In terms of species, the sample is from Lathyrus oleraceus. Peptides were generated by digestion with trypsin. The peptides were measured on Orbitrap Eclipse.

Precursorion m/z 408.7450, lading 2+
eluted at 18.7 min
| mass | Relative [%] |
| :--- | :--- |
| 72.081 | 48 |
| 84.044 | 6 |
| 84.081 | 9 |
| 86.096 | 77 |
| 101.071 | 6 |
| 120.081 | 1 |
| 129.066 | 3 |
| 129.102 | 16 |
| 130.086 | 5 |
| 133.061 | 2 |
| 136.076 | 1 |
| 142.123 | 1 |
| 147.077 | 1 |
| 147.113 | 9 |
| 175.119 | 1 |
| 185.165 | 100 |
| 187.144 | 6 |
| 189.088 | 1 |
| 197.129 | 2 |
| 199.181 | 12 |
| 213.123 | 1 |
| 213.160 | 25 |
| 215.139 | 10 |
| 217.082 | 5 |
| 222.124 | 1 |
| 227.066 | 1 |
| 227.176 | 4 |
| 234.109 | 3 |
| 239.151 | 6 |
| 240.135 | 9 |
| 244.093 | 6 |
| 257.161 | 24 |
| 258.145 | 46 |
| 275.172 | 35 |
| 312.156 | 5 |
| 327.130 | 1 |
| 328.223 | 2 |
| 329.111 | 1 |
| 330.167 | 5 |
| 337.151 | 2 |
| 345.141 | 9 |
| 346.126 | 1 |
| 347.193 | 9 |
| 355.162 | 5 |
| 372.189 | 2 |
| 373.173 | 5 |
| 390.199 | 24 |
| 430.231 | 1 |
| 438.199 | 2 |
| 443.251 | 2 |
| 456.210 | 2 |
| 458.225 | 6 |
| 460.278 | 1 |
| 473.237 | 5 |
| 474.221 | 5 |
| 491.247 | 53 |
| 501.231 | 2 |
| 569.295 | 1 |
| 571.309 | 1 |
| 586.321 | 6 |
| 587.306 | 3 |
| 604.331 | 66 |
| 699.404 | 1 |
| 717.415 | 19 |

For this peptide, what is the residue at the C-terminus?
Residue: lysine (K).

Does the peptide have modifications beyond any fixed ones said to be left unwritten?
No modification to report.

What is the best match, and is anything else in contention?
VLITDQK
ID confidence: almost certain

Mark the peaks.
72.081 (Imm-V), 84.044 (Imm-Q-NH3), 84.081 (Imm-K-NH3), 86.096 (Imm-L/I), 101.071 (Imm-Q), 129.102 (y1-H2O), 130.086 (y1-NH3), 147.113 (y1), 185.165 (a2), 187.144 (IT-CO internal), 189.088 (TD-CO internal), 197.129 (IT-H2O internal), 199.181 (LI-CO internal), 213.160 (b2), 215.139 (IT internal), 217.082 (TD internal), 227.176 (LI internal), 244.093 (DQ internal), 257.161 (y2-H2O), 258.145 (y2-NH3), 275.172 (y2), 312.156 (ITD-H2O internal), 327.130 (TDQ-H2O internal), 328.223 (LIT internal), 330.167 (ITD internal), 345.141 (TDQ internal), 372.189 (y3-H2O), 373.173 (y3-NH3), 390.199 (y3), 443.251 (LITD internal), 458.225 (ITDQ internal), 473.237 (y4-H2O), 474.221 (y4-NH3), 491.247 (y4), 586.321 (y5-H2O), 587.306 (y5-NH3), 604.331 (y5), 699.404 (y6-H2O), 717.415 (y6)

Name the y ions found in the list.
y1, y2, y3, y4, y5 and y6.

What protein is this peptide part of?
RuBisCO large subunit-binding protein subunit alpha, chloroplastic (P08926, Pisum sativum), residues 265 to 271 (not unique: other genes encoding it, 4).

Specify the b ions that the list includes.
b2.

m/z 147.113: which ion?
That's y1 at m/z 147.113, in other words the last residue (K), charge 1+.